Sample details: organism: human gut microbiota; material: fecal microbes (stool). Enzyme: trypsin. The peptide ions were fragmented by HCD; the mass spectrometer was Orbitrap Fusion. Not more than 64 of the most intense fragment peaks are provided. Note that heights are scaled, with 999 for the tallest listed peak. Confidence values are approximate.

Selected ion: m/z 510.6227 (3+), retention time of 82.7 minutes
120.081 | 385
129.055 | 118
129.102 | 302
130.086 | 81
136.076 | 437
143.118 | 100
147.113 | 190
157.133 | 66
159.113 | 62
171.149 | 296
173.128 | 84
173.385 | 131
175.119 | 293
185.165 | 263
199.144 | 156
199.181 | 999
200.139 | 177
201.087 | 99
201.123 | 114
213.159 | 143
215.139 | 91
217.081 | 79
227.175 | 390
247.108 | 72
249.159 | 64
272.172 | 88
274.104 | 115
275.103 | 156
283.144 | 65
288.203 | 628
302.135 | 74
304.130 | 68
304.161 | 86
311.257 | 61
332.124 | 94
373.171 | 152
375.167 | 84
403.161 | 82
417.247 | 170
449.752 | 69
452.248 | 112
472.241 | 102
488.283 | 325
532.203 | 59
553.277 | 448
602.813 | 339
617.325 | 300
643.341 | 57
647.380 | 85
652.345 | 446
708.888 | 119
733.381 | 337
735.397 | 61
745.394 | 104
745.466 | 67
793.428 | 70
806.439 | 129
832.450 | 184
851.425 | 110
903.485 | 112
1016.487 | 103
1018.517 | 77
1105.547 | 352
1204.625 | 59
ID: IIVVSDAVSKDDLR
Estimated confidence: secure, 99%
Calculated monoisotopic mass: 1528.8461 Da | Matched intensity: 55% | Backbone bonds with an ion: 10 of 13 | Precursor neutral mass: 1528.846 Da | Residues whose order the peaks leave open: S9-D12
Peak annotations: 175.119 y1, 288.203 y2, 733.381 y6, 832.450 y7, 903.485 y8, 452.248 y8^2, 1018.517 y9, 1105.547 y10, 553.277 y10^2, 1204.625 y11, 602.813 y11^2, 652.345 y12^2, 708.888 y13^2, 227.175 b2, 643.341 y12-H2O^2, 199.181 a2, 171.149 VV-CO internal, 185.165 IV-CO internal, 199.144 VV internal, 213.159 IV internal, 274.104 SDA internal, 302.135 VSD internal, 373.171 VSDA internal, 472.241 KDDL internal